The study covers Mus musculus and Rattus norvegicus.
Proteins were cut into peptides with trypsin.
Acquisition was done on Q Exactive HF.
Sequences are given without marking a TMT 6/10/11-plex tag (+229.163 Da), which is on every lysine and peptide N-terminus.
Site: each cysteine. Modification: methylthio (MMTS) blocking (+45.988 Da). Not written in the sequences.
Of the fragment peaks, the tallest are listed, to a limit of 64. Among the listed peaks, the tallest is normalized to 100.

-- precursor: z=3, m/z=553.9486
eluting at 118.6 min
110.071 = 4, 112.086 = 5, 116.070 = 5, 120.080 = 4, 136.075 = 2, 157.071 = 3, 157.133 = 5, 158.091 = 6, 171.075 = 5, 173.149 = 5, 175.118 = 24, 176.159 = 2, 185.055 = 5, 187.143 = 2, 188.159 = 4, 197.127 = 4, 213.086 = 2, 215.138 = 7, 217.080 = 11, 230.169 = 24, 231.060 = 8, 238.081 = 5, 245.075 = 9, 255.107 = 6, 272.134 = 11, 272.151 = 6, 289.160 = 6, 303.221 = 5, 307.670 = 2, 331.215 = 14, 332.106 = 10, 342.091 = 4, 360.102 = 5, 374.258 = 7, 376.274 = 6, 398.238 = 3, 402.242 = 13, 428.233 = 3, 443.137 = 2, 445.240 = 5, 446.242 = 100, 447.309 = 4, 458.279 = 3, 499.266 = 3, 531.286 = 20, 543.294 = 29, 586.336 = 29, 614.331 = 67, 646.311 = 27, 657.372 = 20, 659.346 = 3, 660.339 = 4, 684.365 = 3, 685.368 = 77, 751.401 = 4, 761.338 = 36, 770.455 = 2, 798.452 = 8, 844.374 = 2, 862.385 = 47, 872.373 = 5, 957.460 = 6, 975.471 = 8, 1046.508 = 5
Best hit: TDPAALTDDEINR - confident, 99%
Chemical formula: C66[13C]4H115N18[15N]O27; Mass error: -4.5 ppm; Share of listed intensity explained: 85%; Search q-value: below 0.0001
Fragment assignments:
  112.086 imm. R-NH3
  158.091 y1-NH3
  175.118 y1
  187.143 internal-LT-CO
  197.127 internal-LT-H2O
  213.086 internal-DP
  215.138 internal-LT
  217.080 internal-TD
  230.169 cleaved tag
  231.060 internal-DD
  245.075 internal-DE
  272.134 y2-NH3
  289.160 y2
  303.221 a1
  331.215 b1
  332.106 internal-TDD
  342.091 internal-DDE-H2O
  360.102 internal-DDE
  402.242 y3
  428.233 b2-H2O
  446.242 b2
  531.286 y4
  543.294 b3
  586.336 a4
  614.331 b4
  646.311 y5
  657.372 a5
  685.368 b5
  761.338 y6
  770.455 a6
  798.452 b6
  844.374 y7-H2O
  862.385 y7
  957.460 y8-H2O
  975.471 y8
  1046.508 y9